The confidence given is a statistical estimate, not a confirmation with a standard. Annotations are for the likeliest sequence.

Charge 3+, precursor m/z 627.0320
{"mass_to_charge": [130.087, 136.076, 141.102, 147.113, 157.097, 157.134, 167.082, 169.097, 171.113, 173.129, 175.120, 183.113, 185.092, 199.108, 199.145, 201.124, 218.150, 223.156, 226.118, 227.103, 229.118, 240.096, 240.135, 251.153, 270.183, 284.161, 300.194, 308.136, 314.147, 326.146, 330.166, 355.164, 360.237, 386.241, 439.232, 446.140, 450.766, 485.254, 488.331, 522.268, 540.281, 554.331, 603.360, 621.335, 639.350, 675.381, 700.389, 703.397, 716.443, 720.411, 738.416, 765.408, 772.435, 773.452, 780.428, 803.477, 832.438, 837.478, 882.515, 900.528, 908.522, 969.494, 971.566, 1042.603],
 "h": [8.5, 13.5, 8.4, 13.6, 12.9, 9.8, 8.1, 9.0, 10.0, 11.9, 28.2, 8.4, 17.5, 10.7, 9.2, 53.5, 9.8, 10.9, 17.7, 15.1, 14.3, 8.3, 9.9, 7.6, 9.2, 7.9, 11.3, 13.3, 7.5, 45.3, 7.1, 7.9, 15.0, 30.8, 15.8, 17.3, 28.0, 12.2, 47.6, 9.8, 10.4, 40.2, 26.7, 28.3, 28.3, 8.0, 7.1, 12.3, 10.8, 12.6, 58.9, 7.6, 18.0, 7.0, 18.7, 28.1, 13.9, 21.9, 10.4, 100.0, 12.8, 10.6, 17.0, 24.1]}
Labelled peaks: y1-NH3 (130.09) | int(AP-CO) (141.10) | y1 (147.11) | int(PS-CO) (157.10) | int(PS-H2O) (167.08) | int(AP) (169.10) | int(VA) (171.11) | int(TV-CO) (173.13) | int(TV-H2O) (183.11) | int(PS) (185.09) | int(VV) (199.15) | int(TV) (201.12) | int(HI-CO) (223.16) | int(LD) (229.12) | int(AAP) (240.14) | int(HI) (251.15) | int(VVA) (270.18) | int(TVV) (300.19) | b3-H2O (308.14) | b3 (326.15) | b4 (439.23) | y8++ (450.77) | y4 (488.33) | b5-H2O (522.27) | b5 (540.28) | y5 (603.36) | b6-H2O (621.34) | b6 (639.35) | y6 (716.44) | b7-H2O (720.41) | b7 (738.42) | b16-NH3++ (780.43) | y7 (803.48) | b8 (837.48) | y8-H2O (882.52) | y8 (900.53) | b9 (908.52) | y9 (971.57) | y10 (1042.60)
Proposed sequence: TSHITVVVAAPSLDGKRK, 0.99
Calculated monoisotopic mass: 1878.0687 Da | Explained intensity: 70% | Bonds covered: 13 of 17 | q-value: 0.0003 | Source protein: Large ribosomal subunit protein uL22 (rplV, A0A0K2G9U8) | Position in protein: 101-118 | Protein's organism: Nitrospira moscoviensis | Neutral mass: 1878.074 Da | Order not fixed by the main ion series: T1-H3, G15-R17

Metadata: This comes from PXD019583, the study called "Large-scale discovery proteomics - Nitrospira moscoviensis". The sample derives from Nitrospira moscoviensis. Sample details: strain: M-1; genome: NZ_CP011801.1; material: cells; medium: NOB mineral salts medium with nitrite; setting: membrane bioreactor, steady state; extract: membrane protein fraction (DDM solubilised). Digested with trypsin. The mass spectrometer used for acquisition was Q Exactive.